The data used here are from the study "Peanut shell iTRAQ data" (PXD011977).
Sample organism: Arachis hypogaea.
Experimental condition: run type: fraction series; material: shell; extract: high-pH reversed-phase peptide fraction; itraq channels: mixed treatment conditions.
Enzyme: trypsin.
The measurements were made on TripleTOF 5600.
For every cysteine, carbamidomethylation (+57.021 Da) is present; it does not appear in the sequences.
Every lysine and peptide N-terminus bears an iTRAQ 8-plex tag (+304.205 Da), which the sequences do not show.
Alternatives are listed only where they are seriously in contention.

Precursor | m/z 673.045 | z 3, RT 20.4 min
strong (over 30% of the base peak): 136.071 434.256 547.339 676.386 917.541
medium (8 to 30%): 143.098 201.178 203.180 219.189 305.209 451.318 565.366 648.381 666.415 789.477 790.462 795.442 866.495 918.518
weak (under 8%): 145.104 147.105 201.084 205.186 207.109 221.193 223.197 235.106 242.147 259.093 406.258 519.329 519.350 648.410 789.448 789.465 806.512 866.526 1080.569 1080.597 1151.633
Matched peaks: 451.32 [y1]; 565.37 [y2]; 666.42 [y3]; 795.44 [y4]; 866.50 [y5]; 434.26 [b1]; 547.34 [b2]; 676.39 [b3]; 789.47 [b4]; 917.54 [b5]; 1080.60 [b6]; 1151.63 [b7]; 648.41 [y3-H2O]; 406.26 [a1]; 519.35 [a2]; 648.38 [a3]
Plausible peptides:
1) ELELQYAAETNK, 99%
Modifications: only the fixed ones
Chemical formula: C75[13C]14H145N21[15N]2O29
Monoisotopic mass: 2016.0989 Da
Bond coverage: 11 of 11
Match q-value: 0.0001
Measured neutral mass: 2016.113 Da